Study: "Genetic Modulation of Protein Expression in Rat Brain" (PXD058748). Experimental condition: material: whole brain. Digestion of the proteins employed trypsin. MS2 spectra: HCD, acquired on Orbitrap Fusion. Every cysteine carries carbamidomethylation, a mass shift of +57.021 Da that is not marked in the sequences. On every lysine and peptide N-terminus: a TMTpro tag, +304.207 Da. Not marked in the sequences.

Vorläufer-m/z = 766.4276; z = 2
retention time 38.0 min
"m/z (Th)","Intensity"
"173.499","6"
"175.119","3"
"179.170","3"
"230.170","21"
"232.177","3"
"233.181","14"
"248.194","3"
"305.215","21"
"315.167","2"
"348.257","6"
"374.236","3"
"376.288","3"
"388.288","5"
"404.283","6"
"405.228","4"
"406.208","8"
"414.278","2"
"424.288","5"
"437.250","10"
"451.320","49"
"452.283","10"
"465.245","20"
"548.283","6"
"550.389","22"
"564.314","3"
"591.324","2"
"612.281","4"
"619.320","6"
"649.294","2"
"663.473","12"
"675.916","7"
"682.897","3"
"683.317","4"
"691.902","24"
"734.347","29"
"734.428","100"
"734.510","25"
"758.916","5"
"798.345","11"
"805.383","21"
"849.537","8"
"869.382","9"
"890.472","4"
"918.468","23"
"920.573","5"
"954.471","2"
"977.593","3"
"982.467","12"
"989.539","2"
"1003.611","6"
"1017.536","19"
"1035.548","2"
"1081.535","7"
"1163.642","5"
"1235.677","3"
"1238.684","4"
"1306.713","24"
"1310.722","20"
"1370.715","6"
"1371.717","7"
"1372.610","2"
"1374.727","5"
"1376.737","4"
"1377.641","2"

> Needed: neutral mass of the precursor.
That works out to 1530.841 Da: (m/z − 1.00728) × 2.

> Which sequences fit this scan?
CM(ox)ADALVK
Estimated confidence: 0.99

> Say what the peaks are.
[(734.43, "parent-CH4SO++"), (451.32, "y1"), (734.35, "b4-CH4SO"), (734.51, "y4"), (918.47, "b6-CH4SO"), (550.39, "y2"), (305.22, "whole tag"), (805.38, "b5-CH4SO"), (465.25, "b1"), (1017.54, "b7-CH4SO"), (663.47, "y3"), (982.47, "b6"), (798.35, "b4"), (437.25, "a1"), (869.38, "b5"), (849.54, "y5"), (1081.54, "b7"), (548.28, "b2-CH4SO"), (1003.61, "y7-CH4SO"), (619.32, "b3-CH4SO"), (920.57, "y6"), (612.28, "b2"), (683.32, "b3"), (954.47, "a6")]

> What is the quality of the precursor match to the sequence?
The mass error is +0.7 ppm, as the calculated m/z is 766.4270.

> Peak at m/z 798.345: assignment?
m/z 798.345 is labelled b4, which refers to the first 4 residues (CMAD), charge 1+.

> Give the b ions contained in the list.
b1, b2, b3, b4, b5, b6 and b7.

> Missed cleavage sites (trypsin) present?
Zero.